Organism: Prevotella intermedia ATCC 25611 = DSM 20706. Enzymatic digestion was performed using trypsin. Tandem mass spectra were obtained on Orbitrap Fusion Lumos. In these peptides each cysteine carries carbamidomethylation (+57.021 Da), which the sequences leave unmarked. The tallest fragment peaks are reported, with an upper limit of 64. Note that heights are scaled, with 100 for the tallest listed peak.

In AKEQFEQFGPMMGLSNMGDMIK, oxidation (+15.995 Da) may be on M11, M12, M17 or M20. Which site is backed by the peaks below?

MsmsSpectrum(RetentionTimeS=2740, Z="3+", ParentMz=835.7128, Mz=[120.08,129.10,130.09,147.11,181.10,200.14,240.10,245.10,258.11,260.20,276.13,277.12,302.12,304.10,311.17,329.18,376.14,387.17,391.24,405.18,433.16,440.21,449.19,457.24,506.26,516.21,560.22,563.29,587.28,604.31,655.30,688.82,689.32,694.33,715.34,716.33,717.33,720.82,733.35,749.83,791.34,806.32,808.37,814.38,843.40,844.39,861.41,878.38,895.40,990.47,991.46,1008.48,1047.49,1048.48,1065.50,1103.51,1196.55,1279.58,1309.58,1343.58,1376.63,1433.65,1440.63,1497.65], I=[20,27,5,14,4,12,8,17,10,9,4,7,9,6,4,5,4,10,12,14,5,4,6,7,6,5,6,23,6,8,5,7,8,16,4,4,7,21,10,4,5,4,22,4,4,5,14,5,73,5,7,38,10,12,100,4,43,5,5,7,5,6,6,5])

Looking at b11(2+) at 655.30, y11 at 1196.55 and b11 at 1309.58, the match is with M11, not with M12. M11 fits y7 at 808.37, y8 at 895.40 and y11 at 1196.55; the alternative, M17, fails to. Checked against y5 at 563.29, y8 at 895.40 and y11 at 1196.55: M11 fits, no fit for M20. The modification resides on M11; written in full, AKEQFEQFGPM(ox)MGLSNMGDMIK.

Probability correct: 99%
Peak assignments:
120.08 imm(F)
129.10 y1-H2O
130.09 y1-NH3
147.11 y1
200.14 b2
240.10 internal EQ-H2O
245.10 internal PM(ox)
258.11 internal EQ
260.20 y2
276.13 internal QF
277.12 internal FE
302.12 internal GPM(ox)
304.10 internal MGD
311.17 b3-H2O
329.18 b3
376.14 internal PM(ox)M
387.17 internal EQF-H2O
391.24 y3
405.18 internal EQF
433.16 internal GPM(ox)M
440.21 b4-NH3
449.19 internal FGPM(ox)
457.24 b4
506.26 y4
563.29 y5
587.28 b5-NH3
604.31 b5
655.30 b11(2+)
694.33 y6
715.34 b6-H2O
716.33 b6-NH3
720.82 b12(2+)
733.35 b6
791.34 y7-NH3
808.37 y7
814.38 p-CH4SO(3+)
843.40 b7-H2O
844.39 b7-NH3
861.41 b7
895.40 y8
990.47 b8-H2O
991.46 b8-NH3
1008.48 b8
1047.49 b9-H2O
1048.48 b9-NH3
1065.50 b9
1196.55 y11
1279.58 y12-CH4SO
1309.58 b11
1343.58 y12
1376.63 y13-CH4SO
1433.65 y14-CH4SO
1440.63 b12
1497.65 b13